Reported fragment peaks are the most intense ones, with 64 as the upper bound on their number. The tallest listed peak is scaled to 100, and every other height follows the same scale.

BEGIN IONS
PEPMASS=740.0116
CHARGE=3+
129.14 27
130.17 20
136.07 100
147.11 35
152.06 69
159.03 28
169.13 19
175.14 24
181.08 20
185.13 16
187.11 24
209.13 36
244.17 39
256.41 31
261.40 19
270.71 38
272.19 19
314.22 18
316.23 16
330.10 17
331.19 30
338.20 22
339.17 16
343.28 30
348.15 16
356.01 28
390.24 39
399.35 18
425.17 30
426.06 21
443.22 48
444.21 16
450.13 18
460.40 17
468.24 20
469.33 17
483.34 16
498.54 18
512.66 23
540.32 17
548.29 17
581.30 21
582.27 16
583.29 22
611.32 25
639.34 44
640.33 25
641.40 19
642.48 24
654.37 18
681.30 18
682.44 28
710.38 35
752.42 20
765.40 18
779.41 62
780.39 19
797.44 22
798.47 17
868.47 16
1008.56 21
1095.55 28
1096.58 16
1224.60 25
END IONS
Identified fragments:
147.11,y1 +K
244.17,y2 +P
331.19,y3 +S
468.24,y4 +H
581.30,y5 +L
682.44,y6 +T
868.47,y8 +GE
209.13,b2 +HA
443.22,b4 +FS
540.32,b5 +P
270.71,b5 2+
639.34,b6 +V
710.38,b7 +A
797.44,b8 +S
399.35,b8 2+
129.14,y1-H2O
314.22,y3-NH3
1008.56,y10-H3PO4
1095.55,y11-H3PO4
1224.60,y12-H3PO4
338.20,b3-H2O
425.17,b4-H2O
779.41,b8-H2O
583.29,b12-H2O 2+
181.08,a2
611.32,a6
444.21,b4 13C
780.39,b8-H2O 13C
1096.58,y11-H3PO4 13C
Peptide: HAFSPVASVESAS(ph)GETLHSPK
Estimated confidence: 75%
Alternative assignments: HAFSPVASVES(ph)ASGETLHSPK - 20%
Protein match: Alpha-2-HS-glycoprotein (Ahsg, P29699) | Protein positions: 302-322 | Organism: Mus musculus | Precursor neutral mass: 2217.013 Da

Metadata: Species sampled: Mus musculus. Which instrument? Orbitrap Fusion Lumos. MS2 resolution: low (0.5 m/z tolerance).